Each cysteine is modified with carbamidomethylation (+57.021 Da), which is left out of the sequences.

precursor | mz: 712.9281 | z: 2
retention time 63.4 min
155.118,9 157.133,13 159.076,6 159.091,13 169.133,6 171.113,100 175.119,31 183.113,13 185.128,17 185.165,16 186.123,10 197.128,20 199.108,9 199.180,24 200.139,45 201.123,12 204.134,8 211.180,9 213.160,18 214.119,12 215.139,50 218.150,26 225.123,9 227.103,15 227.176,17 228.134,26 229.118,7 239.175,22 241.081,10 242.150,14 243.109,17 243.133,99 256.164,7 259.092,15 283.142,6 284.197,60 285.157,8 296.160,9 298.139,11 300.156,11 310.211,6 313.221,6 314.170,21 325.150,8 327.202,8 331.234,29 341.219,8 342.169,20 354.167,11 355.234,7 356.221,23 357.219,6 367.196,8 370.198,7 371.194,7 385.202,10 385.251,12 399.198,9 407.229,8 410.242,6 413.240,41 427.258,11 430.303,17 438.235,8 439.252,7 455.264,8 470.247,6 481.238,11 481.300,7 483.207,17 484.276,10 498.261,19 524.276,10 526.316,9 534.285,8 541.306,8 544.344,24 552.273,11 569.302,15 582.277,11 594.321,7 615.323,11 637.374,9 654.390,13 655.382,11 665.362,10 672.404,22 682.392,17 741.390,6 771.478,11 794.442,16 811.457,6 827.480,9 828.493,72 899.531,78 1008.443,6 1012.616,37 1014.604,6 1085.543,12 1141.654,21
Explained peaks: {"171.113": "b2+", "200.139": "y2-H2O+", "201.123": "y2-NH3+", "218.150": "y2+", "228.134": "int. AGV", "242.150": "int. IAG", "284.197": "b3+", "285.157": "int. GVQ", "296.160": "int. EIA-H2O", "313.221": "y3-H2O+", "314.170": "int. EIA", "327.202": "int. NVL", "331.234": "y3+", "341.219": "int. IAGV", "371.194": "int. EIAG", "399.198": "int. GVQN", "413.240": "b4+", "427.258": "int. LEIA", "430.303": "y4+", "455.264": "int. QNVL", "544.344": "y5+", "655.382": "y6-NH3+", "672.404": "y6+", "771.478": "y7+", "828.493": "y8+", "899.531": "y9+", "1012.616": "y10+", "1141.654": "y11+"}
Candidates, best first:
1. AVLEIAGVQNVLAK (99%)
PTMs: none; Precursor error: +1.3 ppm; Share of listed intensity explained: 44%; Cleavages seen: 11 of 13; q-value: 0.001; Measured neutral mass: 1423.842 Da; Order not fixed by the main ion series: A1-V2, A13-K14

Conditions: Seawater (~6 m) pre-filtered at 3 µm; cells collected on 0.22 µm filters; filtrate concentrated by tangential flow filtration (100 kDa), BEVs purified on an iodixanol gradient; proteins TCA-precipitated, reduced, alkylated, trypsin-digested; label-free LC-MS/MS on Q Exactive. Experimental condition: organism: marine metagenome; setting: surface seawater, about 6 m depth, South Pacific Ocean. Peptides were produced with trypsin as the protease. MS instrument: Q Exactive HF | fragmentation: HCD.